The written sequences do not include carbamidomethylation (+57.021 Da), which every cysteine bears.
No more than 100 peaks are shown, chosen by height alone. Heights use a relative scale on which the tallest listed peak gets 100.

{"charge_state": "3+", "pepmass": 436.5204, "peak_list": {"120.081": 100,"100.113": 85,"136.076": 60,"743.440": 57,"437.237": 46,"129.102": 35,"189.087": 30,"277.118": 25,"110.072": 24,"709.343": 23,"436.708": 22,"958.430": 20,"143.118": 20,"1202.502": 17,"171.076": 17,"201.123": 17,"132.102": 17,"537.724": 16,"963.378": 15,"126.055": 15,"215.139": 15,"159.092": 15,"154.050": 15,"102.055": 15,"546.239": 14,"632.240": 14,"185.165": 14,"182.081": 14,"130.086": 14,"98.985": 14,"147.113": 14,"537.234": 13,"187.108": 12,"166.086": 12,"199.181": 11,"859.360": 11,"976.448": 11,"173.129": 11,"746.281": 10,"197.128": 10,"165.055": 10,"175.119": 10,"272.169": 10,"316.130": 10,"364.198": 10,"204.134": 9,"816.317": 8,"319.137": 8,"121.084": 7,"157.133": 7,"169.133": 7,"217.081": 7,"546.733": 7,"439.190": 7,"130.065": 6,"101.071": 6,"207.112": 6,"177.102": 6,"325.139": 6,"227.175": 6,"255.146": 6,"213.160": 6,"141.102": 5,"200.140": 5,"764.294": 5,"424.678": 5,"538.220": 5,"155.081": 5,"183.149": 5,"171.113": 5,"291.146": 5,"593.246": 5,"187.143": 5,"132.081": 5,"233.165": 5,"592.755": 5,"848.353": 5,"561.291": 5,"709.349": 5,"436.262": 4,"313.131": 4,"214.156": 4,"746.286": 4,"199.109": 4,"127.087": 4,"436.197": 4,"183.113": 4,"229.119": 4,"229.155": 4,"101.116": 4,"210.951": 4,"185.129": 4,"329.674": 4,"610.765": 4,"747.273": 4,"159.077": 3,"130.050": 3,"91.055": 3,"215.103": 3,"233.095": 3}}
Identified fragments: y1 147.113, y6 764.294, y7 2+ 439.190, y8 976.448, y9 2+ 546.239, y10 2+ 610.765, b2 217.081, y1-H2O 129.102, y1-NH3 130.086, y6-H2O 746.281, y6-NH3 747.273, y7-H2O 859.360, y8-H2O 958.430, y9-H2O 2+ 537.234, y9-NH3 2+ 537.724, y10-H2O 1202.502, a2 189.087, Imm-E 102.055, Imm-F 120.081, Imm-Y 136.076, Imm-F iso1 121.084
Likeliest peptide: SEDVLDYGPFK + a calcium ion in place of two protons (+37.947 Da) (site open)
Reliability: 90%
Protein's organism: Mus musculus
Neutral mass: 1306.539 Da

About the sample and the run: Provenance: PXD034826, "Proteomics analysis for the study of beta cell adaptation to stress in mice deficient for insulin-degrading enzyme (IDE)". The sample was sourced from Mus musculus. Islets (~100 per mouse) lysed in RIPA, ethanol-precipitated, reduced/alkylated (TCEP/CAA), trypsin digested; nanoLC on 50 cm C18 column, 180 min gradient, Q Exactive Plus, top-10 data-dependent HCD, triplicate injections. Sample details: strain: NOD; material: pancreatic islets. The digest was prepared with trypsin. Charge deconvolution was applied to those fragments whose charge was readable.